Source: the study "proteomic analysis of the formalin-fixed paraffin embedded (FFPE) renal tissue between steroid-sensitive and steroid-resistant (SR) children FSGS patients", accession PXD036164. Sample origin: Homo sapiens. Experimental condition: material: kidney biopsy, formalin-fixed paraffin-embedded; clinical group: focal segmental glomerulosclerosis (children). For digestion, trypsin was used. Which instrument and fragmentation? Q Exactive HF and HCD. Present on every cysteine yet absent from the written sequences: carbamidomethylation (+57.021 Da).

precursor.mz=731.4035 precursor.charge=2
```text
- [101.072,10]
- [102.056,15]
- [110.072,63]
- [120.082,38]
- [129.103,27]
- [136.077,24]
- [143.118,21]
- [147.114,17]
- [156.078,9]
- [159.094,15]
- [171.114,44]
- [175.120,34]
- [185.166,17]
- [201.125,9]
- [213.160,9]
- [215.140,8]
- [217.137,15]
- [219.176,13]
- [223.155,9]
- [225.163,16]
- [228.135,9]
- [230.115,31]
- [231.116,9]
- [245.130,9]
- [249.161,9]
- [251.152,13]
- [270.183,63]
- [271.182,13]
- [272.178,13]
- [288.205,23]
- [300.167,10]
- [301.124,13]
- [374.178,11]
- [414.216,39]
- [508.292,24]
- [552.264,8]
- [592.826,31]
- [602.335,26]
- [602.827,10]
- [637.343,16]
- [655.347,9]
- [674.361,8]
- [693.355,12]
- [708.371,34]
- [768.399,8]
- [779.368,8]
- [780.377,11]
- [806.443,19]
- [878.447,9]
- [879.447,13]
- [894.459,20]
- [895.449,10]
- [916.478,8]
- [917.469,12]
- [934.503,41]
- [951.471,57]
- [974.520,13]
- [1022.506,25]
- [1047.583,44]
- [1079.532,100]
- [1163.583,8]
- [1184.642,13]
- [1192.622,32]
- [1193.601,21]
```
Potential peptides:
1. GLVLGAGWAEGYLR (confidence 0.99)
PTMs: none | Molecular formula: C68H104N18O18 | Error: +10.2 ppm | Explained intensity: 43% | Backbone bonds with an ion: 10 of 13 | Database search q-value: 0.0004 | From protein: Cadherin-related family member 2 (CDHR2, Q9BYE9) | Protein positions: 746-759 | Species: Homo sapiens
Marked peaks: {"1079.532": "y10", "270.183": "b3", "951.471": "y8", "171.114": "b2", "175.120": "y1", "708.371": "y6", "1192.622": "y11", "1022.506": "y9", "136.077": "Imm-Y", "508.292": "y4", "288.205": "y2", "143.118": "a2", "894.459": "y7", "185.166": "internal LV-CO", "637.343": "y12-H2O(2+)", "159.094": "Imm-W", "102.056": "Imm-E", "213.160": "internal LV"}